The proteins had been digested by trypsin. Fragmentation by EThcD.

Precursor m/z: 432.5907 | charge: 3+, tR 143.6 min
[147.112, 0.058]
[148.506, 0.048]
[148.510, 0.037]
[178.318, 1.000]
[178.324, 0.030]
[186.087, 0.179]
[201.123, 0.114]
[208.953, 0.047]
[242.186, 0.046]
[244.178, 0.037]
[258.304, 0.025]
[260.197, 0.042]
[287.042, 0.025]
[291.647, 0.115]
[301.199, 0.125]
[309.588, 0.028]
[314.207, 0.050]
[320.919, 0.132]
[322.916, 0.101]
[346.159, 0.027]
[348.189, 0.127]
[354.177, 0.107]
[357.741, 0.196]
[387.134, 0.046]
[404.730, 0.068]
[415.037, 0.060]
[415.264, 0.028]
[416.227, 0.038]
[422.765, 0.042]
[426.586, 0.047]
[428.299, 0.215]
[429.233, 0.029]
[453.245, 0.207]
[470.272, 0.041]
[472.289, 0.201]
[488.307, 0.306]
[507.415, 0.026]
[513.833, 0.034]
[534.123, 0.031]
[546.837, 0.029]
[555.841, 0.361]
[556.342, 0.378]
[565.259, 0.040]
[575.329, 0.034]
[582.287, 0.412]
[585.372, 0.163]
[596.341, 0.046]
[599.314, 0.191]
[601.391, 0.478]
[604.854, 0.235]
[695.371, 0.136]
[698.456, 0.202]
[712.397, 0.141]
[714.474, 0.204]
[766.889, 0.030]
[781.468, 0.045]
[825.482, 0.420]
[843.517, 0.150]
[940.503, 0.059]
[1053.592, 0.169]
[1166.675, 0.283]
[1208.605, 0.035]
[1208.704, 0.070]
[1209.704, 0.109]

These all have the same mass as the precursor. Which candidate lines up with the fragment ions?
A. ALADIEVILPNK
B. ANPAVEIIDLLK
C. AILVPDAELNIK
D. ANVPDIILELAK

B, that is, ANPAVEIIDLLK. Matches (b, y, c and z ions) = 6 for A, 27 for B, 7 for C and 6 for D.

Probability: 0.99
Explained peaks:
ion	m/z
y1+	147.112
b2+	186.087
y2-H2O+	242.186
z2+	244.178
y2+	260.197
y5++	301.199
b4+	354.177
y6++	357.741
prec-H2O+++	426.586
b5+	453.245
c5+	470.272
z4+	472.289
y4+	488.307
y10-H2O++	546.837
y10++	555.841
y10++ 13C	556.342
b6-NH3+	565.259
b6+	582.287
z5+	585.372
c6+	599.314
y5+	601.391
z11++	604.854
b7+	695.371
z6+	698.456
c7+	712.397
y6+	714.474
c8+	825.482
y7+	843.517
c9+	940.503
c10+	1053.592
c11+	1166.675
z11+	1208.704
z11+H+	1209.704